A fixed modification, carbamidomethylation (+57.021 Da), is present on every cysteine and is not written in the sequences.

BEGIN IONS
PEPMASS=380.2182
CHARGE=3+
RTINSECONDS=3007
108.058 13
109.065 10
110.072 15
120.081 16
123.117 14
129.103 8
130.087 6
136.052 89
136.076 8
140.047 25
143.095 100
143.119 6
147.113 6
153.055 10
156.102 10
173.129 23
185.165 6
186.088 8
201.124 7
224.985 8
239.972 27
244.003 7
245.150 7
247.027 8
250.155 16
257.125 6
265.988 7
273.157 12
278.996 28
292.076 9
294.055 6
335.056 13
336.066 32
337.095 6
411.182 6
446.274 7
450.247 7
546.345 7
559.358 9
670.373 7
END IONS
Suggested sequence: LGGAAVLCHIK (low)
Peak labels: 147.113 y1+ | 670.373 y5+ | 129.103 y1-H2O+ | 130.087 y1-NH3+ | 143.119 a2+ | 110.072 immonium H

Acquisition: The sample under study is from Homo sapiens. Recorded for this sample: strain: U2OS; material: cells; treatment: MG132 (proteasome inhibitor); dose: 10 µM; time: 4 h; medium: DMEM with 10% fetal bovine serum; extract: diGly (K-ε-GG) antibody enrichment; fraction: pool P1. Digestion enzyme: trypsin. Spectra from Q Exactive, fragmentation method HCD.